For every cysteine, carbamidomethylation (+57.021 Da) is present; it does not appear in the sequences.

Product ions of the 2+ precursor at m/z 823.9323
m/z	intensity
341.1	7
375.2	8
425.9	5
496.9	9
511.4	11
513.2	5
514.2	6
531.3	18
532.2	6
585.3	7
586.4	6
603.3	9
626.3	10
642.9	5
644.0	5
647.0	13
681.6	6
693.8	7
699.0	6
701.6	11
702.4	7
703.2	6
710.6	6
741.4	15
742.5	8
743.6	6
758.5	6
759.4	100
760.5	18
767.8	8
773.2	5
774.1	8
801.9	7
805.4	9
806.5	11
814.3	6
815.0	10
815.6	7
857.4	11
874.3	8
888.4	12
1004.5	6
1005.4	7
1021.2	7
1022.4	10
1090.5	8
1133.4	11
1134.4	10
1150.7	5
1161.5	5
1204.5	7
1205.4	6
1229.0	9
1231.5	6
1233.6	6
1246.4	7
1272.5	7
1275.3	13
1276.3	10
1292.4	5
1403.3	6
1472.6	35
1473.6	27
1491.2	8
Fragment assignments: y3 at 375.2; y4 at 531.3; y6 at 759.4; y7 at 874.3; y8++ at 511.4; y11++ at 647.0; y13++ at 767.8; b6 at 626.3; b7 at 773.2; b8 at 888.4; b11 at 1272.5; b13 at 1472.6; y4-H2O at 513.2; y4-NH3 at 514.2; y6-H2O at 741.4; y7-NH3 at 857.4; y8-NH3 at 1004.5; y9-NH3 at 1133.4; y10-NH3 at 1204.5; prec-H2O++ at 815.0; y4 13C at 532.2; y6-H2O 13C at 742.5; y6 13C at 760.5; y10-NH3 13C at 1205.4; b13 13C at 1473.6
Rank 1: LLQAAEFDVERAER
Confidence: firm, 99%
Calculated monoisotopic mass: 1645.8424 Da; Mass error: +4.7 ppm; Species: Trichococcus patagoniensis

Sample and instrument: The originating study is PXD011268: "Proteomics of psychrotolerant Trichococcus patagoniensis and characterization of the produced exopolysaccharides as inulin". The sample comes from Trichococcus patagoniensis. The sample: strain: DSM 18806T; material: cells; treatment: growth at 0 °C; extract: French press lysate, in-gel tryptic digest; fraction: gel slice c. The enzyme used for digestion was trypsin. Instrument = LTQ Orbitrap; fragmentation = CID. Fragment m/z values are accurate only to about 0.5.